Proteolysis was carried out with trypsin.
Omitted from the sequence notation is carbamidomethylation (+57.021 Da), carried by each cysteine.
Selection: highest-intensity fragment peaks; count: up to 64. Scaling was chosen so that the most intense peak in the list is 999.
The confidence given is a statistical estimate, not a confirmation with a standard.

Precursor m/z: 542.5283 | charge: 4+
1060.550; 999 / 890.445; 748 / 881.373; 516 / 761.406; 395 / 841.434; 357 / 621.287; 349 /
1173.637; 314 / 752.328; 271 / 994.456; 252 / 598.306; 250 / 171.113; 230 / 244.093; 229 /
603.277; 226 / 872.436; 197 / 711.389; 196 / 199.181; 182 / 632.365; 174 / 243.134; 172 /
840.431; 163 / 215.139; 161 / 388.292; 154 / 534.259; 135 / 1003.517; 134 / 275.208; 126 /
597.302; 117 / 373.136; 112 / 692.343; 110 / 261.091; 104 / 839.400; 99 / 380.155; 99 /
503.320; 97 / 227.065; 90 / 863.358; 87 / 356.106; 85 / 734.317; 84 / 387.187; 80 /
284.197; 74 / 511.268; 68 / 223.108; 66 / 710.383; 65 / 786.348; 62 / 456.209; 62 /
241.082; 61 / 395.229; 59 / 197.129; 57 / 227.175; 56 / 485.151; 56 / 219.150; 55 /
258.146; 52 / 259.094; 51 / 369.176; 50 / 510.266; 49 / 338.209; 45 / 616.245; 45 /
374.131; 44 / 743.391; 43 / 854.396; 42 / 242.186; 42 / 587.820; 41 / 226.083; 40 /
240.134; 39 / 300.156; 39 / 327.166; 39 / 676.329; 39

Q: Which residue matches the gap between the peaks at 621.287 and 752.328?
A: The gap equals 131.041 and corresponds to methionine (M), which has a residue mass of 131.040.

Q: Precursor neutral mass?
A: 2166.084 Da, found by subtracting 1.00728 from the m/z and multiplying the difference by 4.

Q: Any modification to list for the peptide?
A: No, there is none to report.

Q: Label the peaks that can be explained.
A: 275.208 = y2, 388.292 = y3, 503.320 = y4, 632.365 = y5, 761.406 = y6, 890.445 = y7, 1060.550 = y9, 1173.637 = y10, 258.146 = b2, 387.187 = b3, 534.259 = b4, 621.287 = b5, 752.328 = b6, 881.373 = b7, 994.456 = b8, 743.391 = y6-18, 872.436 = y7-18, 240.134 = b2-18, 369.176 = b3-18, 603.277 = b5-18, 734.317 = b6-18, 863.358 = b7-18, 171.113 = LG internal, 199.181 = LL-28 internal, 215.139 = EL-28 internal, 227.175 = LL internal, 241.082 = EE-18 internal, 242.186 = LK internal, 243.134 = EL internal, 259.094 = EE internal, 261.091 = ME internal, 284.197 = LLG internal, 300.156 = GLE internal

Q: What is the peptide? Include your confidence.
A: KEEFSMELLGLEEEDLKK (99%)

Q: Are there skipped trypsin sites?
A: Cleavage did not occur after K1 and K17; the total is 2.